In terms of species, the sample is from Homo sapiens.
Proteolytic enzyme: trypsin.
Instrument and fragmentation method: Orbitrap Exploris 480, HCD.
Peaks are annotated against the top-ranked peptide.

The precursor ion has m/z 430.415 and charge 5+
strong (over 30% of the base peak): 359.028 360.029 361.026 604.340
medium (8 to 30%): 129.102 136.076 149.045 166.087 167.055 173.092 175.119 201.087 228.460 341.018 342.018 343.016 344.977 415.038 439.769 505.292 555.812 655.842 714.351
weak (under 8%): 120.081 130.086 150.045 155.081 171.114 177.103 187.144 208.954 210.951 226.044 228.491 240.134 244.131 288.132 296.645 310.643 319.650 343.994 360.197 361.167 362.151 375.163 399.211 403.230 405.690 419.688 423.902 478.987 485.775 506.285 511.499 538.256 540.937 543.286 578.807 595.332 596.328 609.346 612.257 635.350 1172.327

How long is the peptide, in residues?
18 amino acid residues.

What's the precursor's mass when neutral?
The value is 2147.039 Da, the product of (m/z − 1.00728) and 5.

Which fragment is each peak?
175.119: y1 +R, 399.211: y3 +SH, 609.346: y5 +PL, 439.769: y7++ +LR, 505.292: y8++ +M, 555.812: y9++ +T, 604.340: y10++ +P, 403.230: y10+++, 655.842: y11++ +C, 201.087: b2 +AE, 419.688: b7++, 595.332: y10-H2O++, 173.092: a2

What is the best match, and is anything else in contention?
AEEKENHCPTMLRPLSHR
ID confidence: 99%

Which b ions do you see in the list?
b2 and b7.

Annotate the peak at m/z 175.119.
At m/z 175.119 the ion is y1, which denotes the last residue (R), charge 1+.

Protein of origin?
Kinesin-like protein KIF22 (KIF22, Q14807), residues 501 to 518.